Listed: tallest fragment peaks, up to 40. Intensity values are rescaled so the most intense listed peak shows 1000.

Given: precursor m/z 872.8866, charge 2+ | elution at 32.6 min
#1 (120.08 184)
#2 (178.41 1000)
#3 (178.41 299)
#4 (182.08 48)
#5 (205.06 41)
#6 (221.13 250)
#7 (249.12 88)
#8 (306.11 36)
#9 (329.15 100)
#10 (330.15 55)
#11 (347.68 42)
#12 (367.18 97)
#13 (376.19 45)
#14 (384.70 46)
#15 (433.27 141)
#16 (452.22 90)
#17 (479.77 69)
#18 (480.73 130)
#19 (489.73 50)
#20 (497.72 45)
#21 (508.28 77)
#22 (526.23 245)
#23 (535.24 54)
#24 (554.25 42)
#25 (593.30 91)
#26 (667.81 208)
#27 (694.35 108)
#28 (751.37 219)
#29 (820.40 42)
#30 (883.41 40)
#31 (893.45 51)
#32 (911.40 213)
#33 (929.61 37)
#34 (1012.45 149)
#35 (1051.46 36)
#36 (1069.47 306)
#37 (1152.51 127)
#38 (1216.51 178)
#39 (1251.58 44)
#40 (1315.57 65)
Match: (tmtpro)-QC(cam)TGC(cam)TGM(ox)VTFY [confident, 99%]
Formula: C67[13C]7H114N16[15N]2O24S3
Mass error: -0.3 ppm
Share of listed intensity explained: 40%
Bond coverage: 11 of 11
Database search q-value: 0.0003
Termini: one end was not made by the enzyme
Order not fixed by the main ion series: none
Ions assigned:
| m/z | ion |
|---|---|
| 1069.47 | b7 |
| 751.37 | b4 |
| 911.40 | b5 |
| 120.08 | imm F |
| 1216.51 | b8 |
| 1012.45 | b6 |
| 433.27 | b1 |
| 1152.51 | b8-CH4SO |
| 694.35 | b3 |
| 329.15 | y2 |
| 593.30 | b2 |
| 1315.57 | b9 |
| 182.08 | y1 |
| 1251.58 | b9-CH4SO |
| 883.41 | a5 |
| 1051.46 | b7-H2O |
| 306.11 | int(TGM(ox)) |

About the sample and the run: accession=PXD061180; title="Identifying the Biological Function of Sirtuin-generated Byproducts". This sample is of Homo sapiens origin. Digestion of the proteins employed trypsin. Note that the data were acquired on Orbitrap Fusion Lumos with HCD fragmentation.